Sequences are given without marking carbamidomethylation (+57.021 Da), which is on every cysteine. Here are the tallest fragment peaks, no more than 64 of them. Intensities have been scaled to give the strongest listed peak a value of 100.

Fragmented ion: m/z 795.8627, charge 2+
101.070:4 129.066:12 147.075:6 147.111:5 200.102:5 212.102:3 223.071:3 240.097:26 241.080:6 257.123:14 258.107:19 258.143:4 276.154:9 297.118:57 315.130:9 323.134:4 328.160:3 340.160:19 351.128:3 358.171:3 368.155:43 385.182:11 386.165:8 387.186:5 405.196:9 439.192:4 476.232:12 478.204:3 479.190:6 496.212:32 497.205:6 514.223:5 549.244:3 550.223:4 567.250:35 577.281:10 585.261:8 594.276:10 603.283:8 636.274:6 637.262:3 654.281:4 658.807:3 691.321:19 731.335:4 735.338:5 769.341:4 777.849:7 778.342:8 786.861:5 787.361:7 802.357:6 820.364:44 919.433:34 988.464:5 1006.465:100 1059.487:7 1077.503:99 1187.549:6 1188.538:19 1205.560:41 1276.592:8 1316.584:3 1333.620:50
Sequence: EQGAQASVENTAEEK (confident, 99%)
Calculated mass: 1589.7169 Da | Error: -3.8 ppm | Share of listed intensity explained: 89%
Labelled peaks: 1006.465 = y9, 1077.503 = y10, 297.118 = b3-18, 1333.620 = y13, 820.364 = y7, 368.155 = b4-18, 1205.560 = y11, 567.250 = b6-18, 919.433 = y8, 496.212 = b5-18, 240.097 = b2-18, 691.321 = y6, 1188.538 = y11-17, 258.107 = b2, 257.123 = internal QGA, 129.066 = internal GA, 476.232 = y4, 385.182 = internal QGAQ, 577.281 = y5, 594.276 = y11-18(2+), 405.196 = y3, 276.154 = y2, 315.130 = b3, 1276.592 = y12, 585.261 = b6, 386.165 = b4, 603.283 = y11(2+), 1059.487 = y10-18, 787.361 = p-18(2+) M+1, 1187.549 = y11-18, 802.357 = y7-18, 241.080 = b2-17, 387.186 = y3-18, 786.861 = p-18(2+), 514.223 = b5, 200.102 = internal AQ, 147.111 = y1, 731.335 = y14(2+), 101.070 = immonium Q, 258.143 = y2-18, 654.281 = b7-18, 358.171 = a4, 328.160 = internal GAQA, 1316.584 = y13-17

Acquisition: The sample: run type: standard. Peptides were fragmented with HCD. No biological sample was used; the peptides were synthesised.